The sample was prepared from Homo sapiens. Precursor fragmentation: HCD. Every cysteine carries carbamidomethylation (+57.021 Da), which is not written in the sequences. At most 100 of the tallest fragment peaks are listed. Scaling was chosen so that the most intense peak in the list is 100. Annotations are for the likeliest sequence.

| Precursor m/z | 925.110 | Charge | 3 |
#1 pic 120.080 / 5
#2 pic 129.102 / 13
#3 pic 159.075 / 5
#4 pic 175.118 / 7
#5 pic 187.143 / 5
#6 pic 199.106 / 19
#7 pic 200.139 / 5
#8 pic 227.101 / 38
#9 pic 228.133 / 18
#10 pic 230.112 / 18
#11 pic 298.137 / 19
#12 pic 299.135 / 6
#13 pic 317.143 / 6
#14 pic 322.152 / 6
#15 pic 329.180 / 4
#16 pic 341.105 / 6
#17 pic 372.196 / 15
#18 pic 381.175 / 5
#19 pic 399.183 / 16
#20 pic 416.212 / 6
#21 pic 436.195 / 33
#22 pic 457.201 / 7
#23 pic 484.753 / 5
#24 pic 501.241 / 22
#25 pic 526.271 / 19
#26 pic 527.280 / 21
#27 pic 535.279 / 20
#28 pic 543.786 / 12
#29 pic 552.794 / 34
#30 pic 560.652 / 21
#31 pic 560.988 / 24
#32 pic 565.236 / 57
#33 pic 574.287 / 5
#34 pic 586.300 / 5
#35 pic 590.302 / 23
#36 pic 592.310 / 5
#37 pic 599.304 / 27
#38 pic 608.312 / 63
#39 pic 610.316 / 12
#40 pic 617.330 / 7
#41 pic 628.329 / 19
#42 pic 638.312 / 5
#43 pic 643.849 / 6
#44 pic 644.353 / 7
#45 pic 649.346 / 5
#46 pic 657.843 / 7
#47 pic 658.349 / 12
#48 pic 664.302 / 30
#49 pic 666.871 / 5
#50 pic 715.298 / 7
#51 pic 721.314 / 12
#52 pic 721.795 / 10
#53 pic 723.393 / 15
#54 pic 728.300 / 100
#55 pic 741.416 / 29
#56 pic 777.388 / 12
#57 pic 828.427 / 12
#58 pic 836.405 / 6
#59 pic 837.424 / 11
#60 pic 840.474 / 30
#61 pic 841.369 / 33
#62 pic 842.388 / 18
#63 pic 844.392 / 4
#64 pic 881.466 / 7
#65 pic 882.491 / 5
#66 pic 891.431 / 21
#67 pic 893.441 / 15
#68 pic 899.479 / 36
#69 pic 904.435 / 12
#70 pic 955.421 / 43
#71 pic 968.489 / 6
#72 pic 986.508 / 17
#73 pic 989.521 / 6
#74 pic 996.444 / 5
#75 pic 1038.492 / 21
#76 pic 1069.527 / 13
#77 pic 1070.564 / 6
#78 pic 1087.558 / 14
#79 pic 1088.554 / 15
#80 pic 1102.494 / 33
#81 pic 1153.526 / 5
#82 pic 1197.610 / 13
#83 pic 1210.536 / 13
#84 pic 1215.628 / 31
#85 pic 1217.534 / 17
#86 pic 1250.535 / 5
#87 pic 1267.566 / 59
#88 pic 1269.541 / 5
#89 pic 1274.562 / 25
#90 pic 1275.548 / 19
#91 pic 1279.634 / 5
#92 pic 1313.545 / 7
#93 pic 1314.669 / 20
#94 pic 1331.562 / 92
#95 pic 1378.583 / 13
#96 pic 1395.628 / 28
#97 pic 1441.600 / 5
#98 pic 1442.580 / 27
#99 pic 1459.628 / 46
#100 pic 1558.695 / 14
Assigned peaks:
175.118  y(1)
322.152  y(2)
436.195  y(3)
565.236  y(4)
728.300  y(5)
955.421  y(7)
1102.494  y(8)
1217.534  y(9)
1331.562  y(11)
1459.628  y(12)
1558.695  y(13)
227.101  b(2)
298.137  b(3)
399.183  b(4)
527.280  b(5)
628.329  b(6)
741.416  b(7)
899.479  b(9)
986.508  b(10)
1087.558  b(11)
1215.628  b(12)
608.312  b(12)++
1314.669  b(13)
657.843  b(13)++
836.405  b(17)++
372.196  y(3)-CH4SO
501.241  y(4)-CH4SO
664.302  y(5)-CH4SO
777.388  y(6)-CH4SO
891.431  y(7)-CH4SO
1038.492  y(8)-CH4SO
1153.526  y(9)-CH4SO
1210.536  y(10)-CH4SO
1267.566  y(11)-CH4SO
1313.545  y(11)-H2O
1395.628  y(12)-CH4SO
1441.600  y(12)-H2O
1442.580  y(12)-NH3
721.314  y(12)-H2O++
721.795  y(12)-NH3++
381.175  b(4)-H2O
610.316  b(6)-H2O
723.393  b(7)-H2O
881.466  b(9)-H2O
968.489  b(10)-H2O
484.753  b(10)-H2O++
535.279  b(11)-H2O++
1197.610  b(12)-H2O
599.304  b(12)-H2O++
199.106  a(2)
159.075  int(SA)
200.139  int(QV-CO)
228.133  int(QV)
230.112  int(TQ)
299.135  int(STQ-H2O)
317.143  int(STQ)
329.180  int(TQV)
416.212  int(STQV)
120.080  imm. F
1088.554  b(11) isotope
Proposed sequence: PEATKTISASTQVQGGDFNLYENM[Oxidation]R (prob. 0.99)
Modified residues: oxidation on M24
Chemical formula: C117H185N33O43S
Cleavages seen: 20 of 24
Protein: Dihydropyrimidinase-related protein 5 (DPYSL5, Q9BPU6)
Location: 407-431
Species: Homo sapiens
Precursor neutral mass: 2772.308 Da